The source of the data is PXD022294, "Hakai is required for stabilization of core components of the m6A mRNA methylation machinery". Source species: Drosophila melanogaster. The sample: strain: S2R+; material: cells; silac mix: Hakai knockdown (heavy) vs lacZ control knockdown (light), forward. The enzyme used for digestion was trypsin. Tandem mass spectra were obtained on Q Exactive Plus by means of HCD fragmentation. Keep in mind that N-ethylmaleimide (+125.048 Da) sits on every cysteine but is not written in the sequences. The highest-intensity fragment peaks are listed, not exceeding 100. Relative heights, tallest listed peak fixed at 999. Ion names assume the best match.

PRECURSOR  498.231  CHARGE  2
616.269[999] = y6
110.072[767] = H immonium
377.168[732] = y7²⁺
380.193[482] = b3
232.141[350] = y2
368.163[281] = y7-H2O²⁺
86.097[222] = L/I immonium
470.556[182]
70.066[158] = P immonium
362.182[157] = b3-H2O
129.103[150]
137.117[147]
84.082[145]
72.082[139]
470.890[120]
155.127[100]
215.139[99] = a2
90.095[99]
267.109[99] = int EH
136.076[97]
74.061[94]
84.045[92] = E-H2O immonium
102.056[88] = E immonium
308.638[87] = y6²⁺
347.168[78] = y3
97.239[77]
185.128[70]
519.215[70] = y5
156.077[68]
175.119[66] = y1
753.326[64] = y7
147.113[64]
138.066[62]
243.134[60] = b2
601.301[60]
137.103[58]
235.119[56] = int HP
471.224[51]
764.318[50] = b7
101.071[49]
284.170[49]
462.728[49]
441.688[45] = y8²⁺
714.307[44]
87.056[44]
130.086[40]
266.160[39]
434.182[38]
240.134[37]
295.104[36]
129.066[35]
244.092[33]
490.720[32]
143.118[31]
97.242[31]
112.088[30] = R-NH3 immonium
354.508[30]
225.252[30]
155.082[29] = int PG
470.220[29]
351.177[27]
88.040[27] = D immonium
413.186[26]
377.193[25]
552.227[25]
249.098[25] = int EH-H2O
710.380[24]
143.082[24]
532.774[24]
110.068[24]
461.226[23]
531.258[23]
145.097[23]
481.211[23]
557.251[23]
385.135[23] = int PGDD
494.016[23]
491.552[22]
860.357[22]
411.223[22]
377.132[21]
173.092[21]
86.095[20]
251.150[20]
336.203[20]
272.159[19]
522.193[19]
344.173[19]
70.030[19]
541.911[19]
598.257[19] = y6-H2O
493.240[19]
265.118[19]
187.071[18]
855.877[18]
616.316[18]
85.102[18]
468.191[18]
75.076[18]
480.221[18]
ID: LEHPGDDGR (confident, 99%)
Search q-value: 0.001
Protein match: Protein ultraspiracle (usp, P20153)
Measured neutral mass: 994.447 Da